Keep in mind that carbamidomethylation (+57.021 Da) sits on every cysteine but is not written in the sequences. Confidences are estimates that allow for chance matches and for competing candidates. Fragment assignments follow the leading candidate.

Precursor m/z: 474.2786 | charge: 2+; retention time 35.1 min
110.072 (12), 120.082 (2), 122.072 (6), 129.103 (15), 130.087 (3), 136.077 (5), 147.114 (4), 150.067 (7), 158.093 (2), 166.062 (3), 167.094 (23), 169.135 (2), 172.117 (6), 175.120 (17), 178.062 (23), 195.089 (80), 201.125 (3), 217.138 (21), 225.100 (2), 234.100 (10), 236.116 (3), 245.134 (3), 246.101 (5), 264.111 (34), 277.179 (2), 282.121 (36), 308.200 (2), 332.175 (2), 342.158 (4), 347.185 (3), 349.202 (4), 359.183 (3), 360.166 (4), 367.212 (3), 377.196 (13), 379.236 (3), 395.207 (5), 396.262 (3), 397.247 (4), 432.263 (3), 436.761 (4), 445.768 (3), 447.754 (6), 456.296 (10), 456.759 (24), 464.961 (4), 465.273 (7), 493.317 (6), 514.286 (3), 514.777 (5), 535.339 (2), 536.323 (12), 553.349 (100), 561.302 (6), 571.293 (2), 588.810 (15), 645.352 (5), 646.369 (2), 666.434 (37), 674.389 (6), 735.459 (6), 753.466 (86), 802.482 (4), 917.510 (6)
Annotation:
175.120,y1
456.296,y4
553.349,y5
277.179,y5^2
666.434,y6
753.466,y7
445.768,y8^2
195.089,b2
282.121,b3
395.207,b4
158.093,y1-17
536.323,y5-17
735.459,y7-18
436.761,y8-18^2
264.111,b3-18
377.196,b4-18
167.094,a2
367.212,a4
465.273,p-18^2
201.125,int(SL)
225.100,int(HS)
308.200,int(LPP)
379.236,int(PPIA)
110.072,immonium H
Ranked matches:
1. GHSLPPIAR, 0.99
Chemical formula: C42H70N14O11
Calculated mass: 946.5348 Da
Precursor mass error: +8.2 ppm
Share of listed intensity explained: 67%
From protein: F-box only protein 42 (FBXO42, Q6P3S6)
Taxon: Homo sapiens
Residues whose order the peaks leave open: P6-A8

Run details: The sample is from Homo sapiens. The fragmentation method was HCD.